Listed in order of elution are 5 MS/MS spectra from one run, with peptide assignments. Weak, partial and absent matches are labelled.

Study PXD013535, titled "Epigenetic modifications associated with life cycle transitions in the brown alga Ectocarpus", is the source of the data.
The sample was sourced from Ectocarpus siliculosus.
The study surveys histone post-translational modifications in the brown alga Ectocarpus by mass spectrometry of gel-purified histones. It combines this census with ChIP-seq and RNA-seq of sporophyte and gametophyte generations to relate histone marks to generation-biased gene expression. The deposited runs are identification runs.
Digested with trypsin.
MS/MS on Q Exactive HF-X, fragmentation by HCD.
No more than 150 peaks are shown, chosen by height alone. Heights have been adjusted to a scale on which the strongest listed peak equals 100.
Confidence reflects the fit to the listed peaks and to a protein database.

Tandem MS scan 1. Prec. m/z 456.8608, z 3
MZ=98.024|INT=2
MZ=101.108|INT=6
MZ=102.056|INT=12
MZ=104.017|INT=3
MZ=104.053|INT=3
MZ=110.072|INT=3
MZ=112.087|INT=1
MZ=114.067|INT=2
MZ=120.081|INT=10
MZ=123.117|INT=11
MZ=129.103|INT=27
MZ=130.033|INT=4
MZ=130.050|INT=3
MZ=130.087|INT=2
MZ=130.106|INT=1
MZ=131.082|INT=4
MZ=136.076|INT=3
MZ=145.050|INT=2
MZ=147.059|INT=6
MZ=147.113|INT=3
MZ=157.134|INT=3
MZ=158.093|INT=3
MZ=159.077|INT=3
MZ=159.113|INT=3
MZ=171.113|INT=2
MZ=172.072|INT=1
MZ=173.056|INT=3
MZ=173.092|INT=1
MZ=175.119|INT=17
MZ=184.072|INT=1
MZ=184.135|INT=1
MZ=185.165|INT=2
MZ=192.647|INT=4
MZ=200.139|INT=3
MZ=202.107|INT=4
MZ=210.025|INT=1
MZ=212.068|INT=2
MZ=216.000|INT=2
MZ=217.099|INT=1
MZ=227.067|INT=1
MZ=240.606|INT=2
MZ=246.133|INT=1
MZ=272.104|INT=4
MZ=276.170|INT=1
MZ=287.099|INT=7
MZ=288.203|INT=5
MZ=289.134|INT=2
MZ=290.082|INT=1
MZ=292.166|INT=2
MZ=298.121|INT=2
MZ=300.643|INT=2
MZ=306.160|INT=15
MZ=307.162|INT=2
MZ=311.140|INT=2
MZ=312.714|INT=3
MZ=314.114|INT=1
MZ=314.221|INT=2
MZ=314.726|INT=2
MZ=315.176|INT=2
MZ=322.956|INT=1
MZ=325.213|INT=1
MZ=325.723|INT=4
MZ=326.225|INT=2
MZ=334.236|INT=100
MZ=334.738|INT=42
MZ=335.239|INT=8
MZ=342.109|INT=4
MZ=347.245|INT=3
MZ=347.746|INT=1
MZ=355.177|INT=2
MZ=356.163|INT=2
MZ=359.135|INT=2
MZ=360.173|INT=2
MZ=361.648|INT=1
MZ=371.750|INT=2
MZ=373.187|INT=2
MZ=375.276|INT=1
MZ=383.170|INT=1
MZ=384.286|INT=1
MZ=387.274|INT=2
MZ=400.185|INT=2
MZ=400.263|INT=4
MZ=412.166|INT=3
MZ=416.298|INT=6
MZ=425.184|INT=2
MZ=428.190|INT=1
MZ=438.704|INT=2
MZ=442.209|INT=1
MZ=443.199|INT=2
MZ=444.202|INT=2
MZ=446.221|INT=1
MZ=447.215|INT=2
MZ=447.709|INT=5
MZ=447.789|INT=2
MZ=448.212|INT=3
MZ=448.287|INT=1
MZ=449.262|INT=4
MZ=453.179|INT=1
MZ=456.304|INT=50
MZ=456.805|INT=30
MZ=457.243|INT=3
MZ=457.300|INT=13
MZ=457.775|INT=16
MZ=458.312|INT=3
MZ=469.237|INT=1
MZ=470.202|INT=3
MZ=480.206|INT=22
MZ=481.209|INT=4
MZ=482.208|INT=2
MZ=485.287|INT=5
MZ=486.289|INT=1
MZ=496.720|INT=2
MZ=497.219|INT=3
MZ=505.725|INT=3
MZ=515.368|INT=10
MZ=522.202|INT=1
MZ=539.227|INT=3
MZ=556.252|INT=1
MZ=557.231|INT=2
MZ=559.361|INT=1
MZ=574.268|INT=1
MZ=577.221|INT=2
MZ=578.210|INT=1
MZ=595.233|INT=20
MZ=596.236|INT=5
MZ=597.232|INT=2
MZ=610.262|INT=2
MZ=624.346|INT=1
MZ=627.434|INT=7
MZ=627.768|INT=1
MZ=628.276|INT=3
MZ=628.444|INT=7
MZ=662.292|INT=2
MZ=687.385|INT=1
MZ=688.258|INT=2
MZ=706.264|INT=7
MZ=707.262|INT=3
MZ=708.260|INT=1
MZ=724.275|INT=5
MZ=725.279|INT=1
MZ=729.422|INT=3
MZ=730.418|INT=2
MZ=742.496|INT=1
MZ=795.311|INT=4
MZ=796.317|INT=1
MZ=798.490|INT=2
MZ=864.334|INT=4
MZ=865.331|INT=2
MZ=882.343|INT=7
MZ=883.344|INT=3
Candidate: unassigned
Several fragments fit a peptide of similar m/z: DGNLVLRK (2+, m/z 457.77): 147.113 -> y1, 173.056 -> b2, 287.099 -> b3, 400.185 -> b4, 416.298 -> y3, 515.368 -> y4, 742.496 -> y6

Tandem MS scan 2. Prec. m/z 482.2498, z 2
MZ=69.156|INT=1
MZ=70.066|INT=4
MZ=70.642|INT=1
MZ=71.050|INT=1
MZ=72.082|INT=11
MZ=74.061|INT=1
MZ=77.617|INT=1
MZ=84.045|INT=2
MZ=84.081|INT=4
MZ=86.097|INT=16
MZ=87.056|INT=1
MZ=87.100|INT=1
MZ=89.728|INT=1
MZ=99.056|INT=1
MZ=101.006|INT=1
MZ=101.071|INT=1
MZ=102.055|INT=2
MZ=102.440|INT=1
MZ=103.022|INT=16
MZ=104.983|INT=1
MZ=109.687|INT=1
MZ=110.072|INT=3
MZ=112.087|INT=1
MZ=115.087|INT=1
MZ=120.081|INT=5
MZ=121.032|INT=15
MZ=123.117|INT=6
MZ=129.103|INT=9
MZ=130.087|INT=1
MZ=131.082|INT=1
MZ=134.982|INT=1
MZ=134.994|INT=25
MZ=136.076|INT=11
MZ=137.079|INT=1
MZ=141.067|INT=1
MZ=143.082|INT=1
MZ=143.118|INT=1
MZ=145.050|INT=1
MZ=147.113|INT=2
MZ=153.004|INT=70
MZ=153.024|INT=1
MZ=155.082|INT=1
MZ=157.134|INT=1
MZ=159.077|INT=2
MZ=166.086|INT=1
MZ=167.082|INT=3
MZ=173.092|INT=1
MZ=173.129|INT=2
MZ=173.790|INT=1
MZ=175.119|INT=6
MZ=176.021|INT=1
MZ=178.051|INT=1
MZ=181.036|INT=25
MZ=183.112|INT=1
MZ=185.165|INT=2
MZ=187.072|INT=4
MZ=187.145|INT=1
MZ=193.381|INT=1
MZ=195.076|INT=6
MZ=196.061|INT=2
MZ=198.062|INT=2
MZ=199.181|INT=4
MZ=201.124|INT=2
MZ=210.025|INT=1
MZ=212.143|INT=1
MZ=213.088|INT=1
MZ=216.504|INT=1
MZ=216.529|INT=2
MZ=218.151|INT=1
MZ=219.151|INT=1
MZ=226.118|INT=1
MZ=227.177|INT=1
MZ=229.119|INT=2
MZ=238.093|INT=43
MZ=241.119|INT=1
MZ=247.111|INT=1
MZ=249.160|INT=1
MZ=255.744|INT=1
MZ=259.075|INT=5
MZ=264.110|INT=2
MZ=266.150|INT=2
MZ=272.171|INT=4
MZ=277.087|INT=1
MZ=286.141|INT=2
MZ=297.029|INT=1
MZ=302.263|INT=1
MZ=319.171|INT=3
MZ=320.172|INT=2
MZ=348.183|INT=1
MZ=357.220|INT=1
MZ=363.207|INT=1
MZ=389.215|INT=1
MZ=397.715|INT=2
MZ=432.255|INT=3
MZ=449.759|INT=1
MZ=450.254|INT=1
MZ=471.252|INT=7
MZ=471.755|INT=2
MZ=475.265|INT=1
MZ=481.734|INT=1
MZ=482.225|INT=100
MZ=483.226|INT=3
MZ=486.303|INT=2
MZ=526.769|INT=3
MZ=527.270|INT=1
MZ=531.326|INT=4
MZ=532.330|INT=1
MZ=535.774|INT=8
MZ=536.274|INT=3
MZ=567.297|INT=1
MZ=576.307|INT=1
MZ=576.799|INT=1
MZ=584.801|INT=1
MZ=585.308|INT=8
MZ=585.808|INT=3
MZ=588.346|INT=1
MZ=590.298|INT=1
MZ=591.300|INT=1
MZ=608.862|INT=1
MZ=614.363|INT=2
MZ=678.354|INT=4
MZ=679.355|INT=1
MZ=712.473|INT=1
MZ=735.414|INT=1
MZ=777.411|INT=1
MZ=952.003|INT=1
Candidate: DAVM[Oxidation]VIGSR
Estimated confidence: 0.75
Alternative assignments: something unlisted 0.25
Peak labels: 86.097 -> immonium L/I, 72.082 -> immonium V, 175.119 -> y1, 678.354 -> y6, 187.072 -> b2, 531.326 -> y5, 432.255 -> y4, 319.171 -> y3, 159.077 -> a2, 614.363 -> y6-CH4SO, 286.141 -> b3, 112.087 -> immonium R-NH3, 679.355 -> y6 isotope, 450.254 -> precursor-CH4SO²⁺, 532.330 -> y5 isotope, 87.100 -> immonium L/I isotope, 357.220 -> y7-CH4SO²⁺, 389.215 -> y7²⁺

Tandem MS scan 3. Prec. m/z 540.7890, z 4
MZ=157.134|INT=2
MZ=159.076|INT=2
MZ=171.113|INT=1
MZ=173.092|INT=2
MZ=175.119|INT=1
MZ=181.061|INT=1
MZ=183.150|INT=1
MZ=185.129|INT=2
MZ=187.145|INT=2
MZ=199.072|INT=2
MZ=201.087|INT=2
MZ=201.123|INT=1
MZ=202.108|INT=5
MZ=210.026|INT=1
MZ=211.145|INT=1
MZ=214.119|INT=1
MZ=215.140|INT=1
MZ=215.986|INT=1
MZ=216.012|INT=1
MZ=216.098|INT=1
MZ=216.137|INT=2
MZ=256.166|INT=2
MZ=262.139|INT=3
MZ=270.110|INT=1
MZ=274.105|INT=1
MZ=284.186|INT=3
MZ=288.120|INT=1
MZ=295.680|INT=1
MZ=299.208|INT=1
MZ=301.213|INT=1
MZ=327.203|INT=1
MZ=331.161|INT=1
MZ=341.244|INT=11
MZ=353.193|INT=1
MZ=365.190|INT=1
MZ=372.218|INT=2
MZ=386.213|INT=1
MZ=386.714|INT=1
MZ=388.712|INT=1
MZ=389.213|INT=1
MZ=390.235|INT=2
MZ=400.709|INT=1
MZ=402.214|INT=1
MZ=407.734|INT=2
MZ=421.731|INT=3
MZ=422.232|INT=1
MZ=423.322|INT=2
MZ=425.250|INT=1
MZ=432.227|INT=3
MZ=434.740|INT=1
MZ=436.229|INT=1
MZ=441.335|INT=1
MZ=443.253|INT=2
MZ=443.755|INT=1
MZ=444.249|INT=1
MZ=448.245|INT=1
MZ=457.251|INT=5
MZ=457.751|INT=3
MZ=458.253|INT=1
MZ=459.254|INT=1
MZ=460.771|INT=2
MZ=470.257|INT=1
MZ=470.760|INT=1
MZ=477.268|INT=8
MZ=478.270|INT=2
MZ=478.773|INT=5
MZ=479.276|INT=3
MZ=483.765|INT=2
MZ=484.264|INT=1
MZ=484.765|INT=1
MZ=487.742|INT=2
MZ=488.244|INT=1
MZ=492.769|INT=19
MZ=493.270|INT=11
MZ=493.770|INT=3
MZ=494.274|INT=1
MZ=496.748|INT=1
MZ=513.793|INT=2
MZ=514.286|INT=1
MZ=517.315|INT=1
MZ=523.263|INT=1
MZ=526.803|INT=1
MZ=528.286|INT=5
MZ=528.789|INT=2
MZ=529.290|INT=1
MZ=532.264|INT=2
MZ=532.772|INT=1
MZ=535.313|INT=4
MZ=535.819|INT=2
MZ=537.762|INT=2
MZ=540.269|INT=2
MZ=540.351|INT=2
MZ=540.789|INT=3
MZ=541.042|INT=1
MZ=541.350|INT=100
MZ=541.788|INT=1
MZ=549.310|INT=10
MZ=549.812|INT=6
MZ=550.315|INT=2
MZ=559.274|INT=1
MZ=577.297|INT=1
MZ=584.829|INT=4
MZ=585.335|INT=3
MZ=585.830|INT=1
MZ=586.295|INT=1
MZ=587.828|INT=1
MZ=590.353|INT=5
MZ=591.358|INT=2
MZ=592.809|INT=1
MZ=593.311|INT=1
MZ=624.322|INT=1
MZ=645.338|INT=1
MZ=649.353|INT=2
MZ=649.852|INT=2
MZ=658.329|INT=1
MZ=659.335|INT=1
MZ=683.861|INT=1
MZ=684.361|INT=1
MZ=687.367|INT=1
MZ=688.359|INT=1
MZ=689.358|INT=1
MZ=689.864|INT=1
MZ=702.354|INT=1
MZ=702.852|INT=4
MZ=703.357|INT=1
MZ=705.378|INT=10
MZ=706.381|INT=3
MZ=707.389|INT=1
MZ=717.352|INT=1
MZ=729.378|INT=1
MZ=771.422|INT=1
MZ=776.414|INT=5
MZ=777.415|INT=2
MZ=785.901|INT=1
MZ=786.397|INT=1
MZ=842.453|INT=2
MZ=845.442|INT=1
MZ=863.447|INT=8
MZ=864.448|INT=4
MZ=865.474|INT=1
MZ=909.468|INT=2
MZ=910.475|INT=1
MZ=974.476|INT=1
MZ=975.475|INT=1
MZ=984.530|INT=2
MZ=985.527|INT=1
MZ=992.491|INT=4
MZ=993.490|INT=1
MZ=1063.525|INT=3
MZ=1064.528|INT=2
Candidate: M[Oxidation]RKPELAAAIAQSADLSKDK at M+1
Estimated confidence: 0.90
Alternative assignments: none close
Calculated mass: 2158.1416 Da | Matched intensity: 42%
Peak labels: 492.769 -> b9²⁺, 493.270 -> b9²⁺ isotope, 549.310 -> b10²⁺, 705.378 -> y6, 863.447 -> y8, 477.268 -> y4, 549.812 -> b10²⁺ isotope, 590.353 -> y5, 776.414 -> y7, 457.251 -> b8²⁺, 584.829 -> b11²⁺, 864.448 -> y8 isotope, 706.381 -> y6 isotope, 493.770 -> b9²⁺ 2nd isotope, 585.335 -> b11²⁺ isotope, 421.731 -> b7²⁺, 262.139 -> y2, 432.227 -> y8²⁺, 457.751 -> b8²⁺ isotope, 550.315 -> b10²⁺ 2nd isotope, 777.415 -> y7 isotope, 478.270 -> y4 isotope, 390.235 -> y3, 185.129 -> internal-LA, 483.765 -> b9-H2O²⁺, 984.530 -> b9, 157.134 -> internal-LA-CO, 842.453 -> b7, 487.742 -> y9-NH3²⁺, 159.076 -> internal-SA, 591.358 -> y5 isotope, 256.166 -> internal-LAA, 459.254 -> y4-H2O, 974.476 -> y9-NH3, 658.329 -> b5, 771.422 -> b6, 327.203 -> internal-LAAA, 274.105 -> internal-SAD, 683.861 -> b13-NH3²⁺, 201.123 -> internal-LS, 214.119 -> internal-AAA, 388.712 -> y7²⁺, 684.361 -> b13-NH3²⁺ isotope, 985.527 -> b9 isotope, 484.264 -> b9-H2O²⁺ isotope, 687.367 -> y6-H2O, 386.213 -> b6²⁺, 295.680 -> y5²⁺, 488.244 -> y9-NH3²⁺ isotope, 458.253 -> b8²⁺ 2nd isotope, 422.232 -> b7²⁺ isotope, 386.714 -> b6²⁺ isotope, 353.193 -> y6²⁺, 484.765 -> b9-H2O²⁺ 2nd isotope, 216.098 -> internal-QS, 707.389 -> y6 2nd isotope, 494.274 -> b9²⁺ 3rd isotope, 659.335 -> b5 isotope, 448.245 -> b8-H2O²⁺, 331.161 -> internal-SKD, 389.213 -> y7²⁺ isotope, 845.442 -> y8-H2O, 523.263 -> y10-NH3²⁺, 975.475 -> y9-NH3 isotope

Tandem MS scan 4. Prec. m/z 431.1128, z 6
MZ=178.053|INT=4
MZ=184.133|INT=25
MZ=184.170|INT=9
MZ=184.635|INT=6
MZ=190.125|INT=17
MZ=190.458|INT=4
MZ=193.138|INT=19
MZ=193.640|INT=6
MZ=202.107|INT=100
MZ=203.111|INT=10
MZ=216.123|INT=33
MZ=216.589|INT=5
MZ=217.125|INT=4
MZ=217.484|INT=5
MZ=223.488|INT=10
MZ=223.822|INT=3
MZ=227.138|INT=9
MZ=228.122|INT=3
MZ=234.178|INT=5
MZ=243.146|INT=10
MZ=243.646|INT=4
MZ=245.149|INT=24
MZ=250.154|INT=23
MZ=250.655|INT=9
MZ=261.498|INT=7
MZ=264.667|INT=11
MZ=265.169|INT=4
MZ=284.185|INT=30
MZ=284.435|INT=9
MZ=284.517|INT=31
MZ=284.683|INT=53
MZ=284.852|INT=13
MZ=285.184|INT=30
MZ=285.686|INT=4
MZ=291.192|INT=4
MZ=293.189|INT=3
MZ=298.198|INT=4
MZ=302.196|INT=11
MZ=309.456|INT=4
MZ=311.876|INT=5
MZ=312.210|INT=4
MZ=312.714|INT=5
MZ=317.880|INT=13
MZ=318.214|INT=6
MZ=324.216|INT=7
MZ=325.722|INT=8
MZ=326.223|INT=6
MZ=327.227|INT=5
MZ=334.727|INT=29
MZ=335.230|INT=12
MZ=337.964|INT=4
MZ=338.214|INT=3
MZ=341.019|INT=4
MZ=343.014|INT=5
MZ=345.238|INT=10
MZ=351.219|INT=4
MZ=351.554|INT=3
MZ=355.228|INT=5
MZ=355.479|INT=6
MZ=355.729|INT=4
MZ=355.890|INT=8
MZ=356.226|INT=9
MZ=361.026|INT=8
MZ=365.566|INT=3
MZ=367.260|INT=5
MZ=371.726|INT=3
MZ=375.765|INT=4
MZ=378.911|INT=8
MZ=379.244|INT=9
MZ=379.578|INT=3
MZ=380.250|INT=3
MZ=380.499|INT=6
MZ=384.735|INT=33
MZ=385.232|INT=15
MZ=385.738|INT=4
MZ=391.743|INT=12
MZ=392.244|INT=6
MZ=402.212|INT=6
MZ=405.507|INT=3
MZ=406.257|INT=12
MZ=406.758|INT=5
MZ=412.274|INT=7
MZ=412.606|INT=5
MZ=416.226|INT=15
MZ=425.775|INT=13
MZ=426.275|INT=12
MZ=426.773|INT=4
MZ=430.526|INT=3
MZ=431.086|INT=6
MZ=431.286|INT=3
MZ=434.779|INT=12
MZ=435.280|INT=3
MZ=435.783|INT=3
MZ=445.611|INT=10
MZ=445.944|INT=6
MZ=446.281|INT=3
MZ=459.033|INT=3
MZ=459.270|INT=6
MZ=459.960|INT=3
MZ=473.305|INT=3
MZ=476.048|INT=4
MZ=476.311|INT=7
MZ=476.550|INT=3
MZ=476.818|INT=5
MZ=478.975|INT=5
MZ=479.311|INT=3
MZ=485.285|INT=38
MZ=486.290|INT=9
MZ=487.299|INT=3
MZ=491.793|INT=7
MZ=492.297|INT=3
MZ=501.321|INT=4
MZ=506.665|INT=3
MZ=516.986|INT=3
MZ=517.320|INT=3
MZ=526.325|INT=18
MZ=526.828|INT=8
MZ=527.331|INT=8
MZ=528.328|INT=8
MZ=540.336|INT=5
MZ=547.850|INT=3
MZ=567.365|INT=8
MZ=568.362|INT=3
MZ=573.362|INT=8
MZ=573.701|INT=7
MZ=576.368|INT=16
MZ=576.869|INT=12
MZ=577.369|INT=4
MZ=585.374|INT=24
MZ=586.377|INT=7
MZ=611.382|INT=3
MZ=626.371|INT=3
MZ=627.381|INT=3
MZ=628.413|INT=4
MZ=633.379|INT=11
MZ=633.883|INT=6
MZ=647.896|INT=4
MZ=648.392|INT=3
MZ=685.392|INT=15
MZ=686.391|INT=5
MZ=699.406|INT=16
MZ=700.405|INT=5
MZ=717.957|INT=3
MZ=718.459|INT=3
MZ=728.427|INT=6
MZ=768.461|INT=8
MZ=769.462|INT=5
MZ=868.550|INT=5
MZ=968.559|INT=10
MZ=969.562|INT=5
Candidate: unassigned

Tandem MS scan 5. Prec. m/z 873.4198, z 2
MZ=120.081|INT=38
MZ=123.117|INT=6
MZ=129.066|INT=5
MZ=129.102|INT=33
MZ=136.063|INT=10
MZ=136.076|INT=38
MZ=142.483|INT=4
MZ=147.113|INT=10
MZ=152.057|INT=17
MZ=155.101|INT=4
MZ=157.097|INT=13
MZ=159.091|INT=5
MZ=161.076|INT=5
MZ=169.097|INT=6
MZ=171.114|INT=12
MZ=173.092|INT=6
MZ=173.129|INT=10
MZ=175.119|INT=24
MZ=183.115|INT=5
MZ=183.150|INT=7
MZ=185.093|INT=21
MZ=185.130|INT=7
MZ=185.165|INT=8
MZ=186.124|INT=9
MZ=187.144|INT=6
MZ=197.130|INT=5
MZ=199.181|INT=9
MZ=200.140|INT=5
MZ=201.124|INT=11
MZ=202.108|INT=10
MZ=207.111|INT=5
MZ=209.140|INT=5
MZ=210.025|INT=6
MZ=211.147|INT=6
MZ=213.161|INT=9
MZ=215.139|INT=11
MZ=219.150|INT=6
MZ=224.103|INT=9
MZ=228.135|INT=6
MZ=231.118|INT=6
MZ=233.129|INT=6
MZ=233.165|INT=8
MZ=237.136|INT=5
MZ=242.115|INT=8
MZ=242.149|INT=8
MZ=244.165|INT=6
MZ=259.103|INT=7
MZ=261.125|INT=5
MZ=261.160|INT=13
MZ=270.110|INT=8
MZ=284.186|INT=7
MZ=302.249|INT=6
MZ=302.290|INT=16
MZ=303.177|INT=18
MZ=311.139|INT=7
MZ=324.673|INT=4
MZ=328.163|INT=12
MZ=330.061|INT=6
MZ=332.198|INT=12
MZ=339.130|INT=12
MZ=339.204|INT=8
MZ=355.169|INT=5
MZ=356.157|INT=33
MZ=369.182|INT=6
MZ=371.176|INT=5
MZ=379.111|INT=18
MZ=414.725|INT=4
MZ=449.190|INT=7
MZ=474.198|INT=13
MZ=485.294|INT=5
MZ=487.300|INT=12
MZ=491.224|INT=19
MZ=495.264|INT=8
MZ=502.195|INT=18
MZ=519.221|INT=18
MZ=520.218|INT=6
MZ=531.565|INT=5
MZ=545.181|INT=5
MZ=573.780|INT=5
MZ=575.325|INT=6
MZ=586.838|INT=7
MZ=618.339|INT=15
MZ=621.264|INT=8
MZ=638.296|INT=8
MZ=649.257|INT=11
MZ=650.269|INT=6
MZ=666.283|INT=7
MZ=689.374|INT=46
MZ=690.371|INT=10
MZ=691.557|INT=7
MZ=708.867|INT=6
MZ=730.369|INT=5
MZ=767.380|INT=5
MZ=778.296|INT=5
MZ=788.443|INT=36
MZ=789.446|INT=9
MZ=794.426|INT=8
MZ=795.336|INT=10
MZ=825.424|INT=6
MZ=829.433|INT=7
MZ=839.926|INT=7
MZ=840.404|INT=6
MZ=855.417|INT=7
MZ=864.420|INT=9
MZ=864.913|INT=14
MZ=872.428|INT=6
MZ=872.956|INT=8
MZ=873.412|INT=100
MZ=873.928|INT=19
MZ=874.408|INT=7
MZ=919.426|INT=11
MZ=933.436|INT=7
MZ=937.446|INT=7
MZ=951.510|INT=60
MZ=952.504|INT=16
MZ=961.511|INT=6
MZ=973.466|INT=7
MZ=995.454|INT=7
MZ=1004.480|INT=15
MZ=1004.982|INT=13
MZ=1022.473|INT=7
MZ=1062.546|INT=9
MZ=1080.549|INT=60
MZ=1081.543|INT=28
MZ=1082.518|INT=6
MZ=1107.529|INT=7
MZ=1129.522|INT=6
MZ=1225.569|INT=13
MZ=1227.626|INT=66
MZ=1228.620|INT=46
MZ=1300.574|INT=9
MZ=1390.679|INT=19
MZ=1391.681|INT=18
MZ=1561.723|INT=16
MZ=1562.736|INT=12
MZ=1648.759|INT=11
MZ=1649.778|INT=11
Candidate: unknown